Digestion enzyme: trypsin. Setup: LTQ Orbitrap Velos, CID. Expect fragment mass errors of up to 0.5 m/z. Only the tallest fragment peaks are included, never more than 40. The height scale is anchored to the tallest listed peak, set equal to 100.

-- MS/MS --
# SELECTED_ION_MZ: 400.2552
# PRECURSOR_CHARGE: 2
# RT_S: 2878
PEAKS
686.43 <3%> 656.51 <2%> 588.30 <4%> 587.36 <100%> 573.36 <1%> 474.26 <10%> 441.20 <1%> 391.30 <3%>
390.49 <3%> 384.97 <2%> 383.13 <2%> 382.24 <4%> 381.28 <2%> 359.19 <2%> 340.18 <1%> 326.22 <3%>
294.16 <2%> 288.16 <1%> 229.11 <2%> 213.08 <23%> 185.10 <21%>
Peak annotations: 185.10 -> a2; 213.08 -> b2; 288.16 -> y2; 294.16 -> y5 2+; 326.22 -> b3; 359.19 -> y3; 391.30 -> p-H2O 2+; 441.20 -> b4; 474.26 -> y4; 587.36 -> y5; 588.30 -> y5 13C; 686.43 -> y6
Interpretation: LVLDAIR
Posterior probability: 98%
Alternatives: none close
Theoretical neutral mass: 798.4963 Da | Mass error: -0.6 ppm | Matched intensity: 91% | Backbone bonds with an ion: 5 of 6 | Observed mass: 798.496 Da